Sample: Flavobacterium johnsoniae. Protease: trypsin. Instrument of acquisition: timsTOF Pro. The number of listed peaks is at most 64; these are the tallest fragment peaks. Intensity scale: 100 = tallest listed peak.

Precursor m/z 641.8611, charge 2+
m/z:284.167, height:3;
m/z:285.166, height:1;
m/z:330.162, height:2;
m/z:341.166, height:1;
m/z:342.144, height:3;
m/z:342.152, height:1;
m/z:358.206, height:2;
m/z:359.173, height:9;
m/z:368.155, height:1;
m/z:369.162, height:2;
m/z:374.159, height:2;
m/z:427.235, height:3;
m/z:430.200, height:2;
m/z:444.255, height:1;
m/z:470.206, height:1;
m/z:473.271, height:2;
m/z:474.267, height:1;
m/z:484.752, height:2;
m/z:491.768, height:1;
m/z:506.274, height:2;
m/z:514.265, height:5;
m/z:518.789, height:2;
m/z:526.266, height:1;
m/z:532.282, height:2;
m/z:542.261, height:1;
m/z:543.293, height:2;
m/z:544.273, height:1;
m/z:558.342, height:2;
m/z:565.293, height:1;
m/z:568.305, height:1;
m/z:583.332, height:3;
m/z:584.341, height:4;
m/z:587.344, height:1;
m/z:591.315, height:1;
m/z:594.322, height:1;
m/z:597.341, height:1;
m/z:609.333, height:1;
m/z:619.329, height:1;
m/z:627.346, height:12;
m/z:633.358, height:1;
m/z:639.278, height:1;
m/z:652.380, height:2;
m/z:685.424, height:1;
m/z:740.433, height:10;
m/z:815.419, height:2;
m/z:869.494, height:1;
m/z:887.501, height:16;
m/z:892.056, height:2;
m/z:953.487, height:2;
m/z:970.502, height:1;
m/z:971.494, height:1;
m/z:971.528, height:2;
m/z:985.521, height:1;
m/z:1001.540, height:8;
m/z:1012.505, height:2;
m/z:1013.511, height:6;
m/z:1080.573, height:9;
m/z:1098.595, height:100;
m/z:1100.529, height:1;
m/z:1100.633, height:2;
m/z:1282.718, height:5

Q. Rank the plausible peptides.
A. AIPNFLLTEHK (near certain)

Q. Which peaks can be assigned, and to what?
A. int PNF (359.173), int TEH (368.155), y7^2+ (444.255), y4 (514.265), b5-NH3 (526.266), b5 (543.293), y10-H2O^2+ (597.341), y5-H2O (609.333), y5 (627.346), y6 (740.433), y7-H2O (869.494), y7 (887.501), y8 (1001.540), y9-H2O (1080.573), y9 (1098.595), precursor (1282.718)

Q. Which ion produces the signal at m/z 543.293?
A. Peak at m/z 543.293, assigned b5: the first 5 residues (AIPNF), charge 1+.